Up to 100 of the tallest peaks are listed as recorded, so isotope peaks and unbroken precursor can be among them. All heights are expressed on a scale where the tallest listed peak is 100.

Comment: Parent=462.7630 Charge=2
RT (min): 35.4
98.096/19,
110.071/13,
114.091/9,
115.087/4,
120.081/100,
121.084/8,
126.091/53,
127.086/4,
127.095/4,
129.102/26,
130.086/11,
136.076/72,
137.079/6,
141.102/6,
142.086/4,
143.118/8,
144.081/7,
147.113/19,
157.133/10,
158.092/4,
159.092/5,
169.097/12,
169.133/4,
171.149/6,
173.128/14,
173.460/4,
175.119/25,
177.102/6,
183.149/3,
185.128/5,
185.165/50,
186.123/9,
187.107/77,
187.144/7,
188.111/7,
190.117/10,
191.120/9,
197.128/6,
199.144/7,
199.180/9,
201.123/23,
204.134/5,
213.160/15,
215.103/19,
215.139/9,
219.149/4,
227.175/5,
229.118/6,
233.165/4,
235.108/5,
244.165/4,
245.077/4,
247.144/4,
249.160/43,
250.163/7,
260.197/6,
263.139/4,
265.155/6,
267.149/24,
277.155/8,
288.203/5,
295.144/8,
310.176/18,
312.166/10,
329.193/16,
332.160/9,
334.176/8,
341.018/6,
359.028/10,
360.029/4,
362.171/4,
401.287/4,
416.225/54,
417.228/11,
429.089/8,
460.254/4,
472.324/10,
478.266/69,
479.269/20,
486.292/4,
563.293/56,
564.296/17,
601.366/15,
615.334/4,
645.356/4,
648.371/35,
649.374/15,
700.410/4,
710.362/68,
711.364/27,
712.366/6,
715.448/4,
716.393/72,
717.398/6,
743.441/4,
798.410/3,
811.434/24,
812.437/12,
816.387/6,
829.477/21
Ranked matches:
#1 IYGISFPK: high, 99%
Elemental formula: C46H69N9O11 | Theoretical neutral mass: 923.5117 Da | Precursor error: -0.2 ppm | Bonds covered: 6 of 7 | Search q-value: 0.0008 | Precursor neutral mass: 923.511 Da | Residues whose order the peaks leave open: S5-F6
Fragment annotation: 120.081 [imm. F] | 121.084 [imm. F isotope] | 129.102 [y1-H2O] | 130.086 [y1-NH3] | 136.076 [imm. Y] | 137.079 [imm. Y isotope] | 147.113 [y1] | 244.165 [y2] | 249.160 [a2] | 250.163 [a2 isotope] | 277.155 [b2] | 332.160 [internal SFP] | 334.176 [b3] | 460.254 [y4-H2O] | 478.266 [y4] | 479.269 [y4 isotope] | 648.371 [y6] | 649.374 [y6 isotope] | 811.434 [y7] | 812.437 [y7 isotope]

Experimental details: Digestion was done with trypsin. Fragmentation by HCD; spectra measured on Orbitrap Fusion.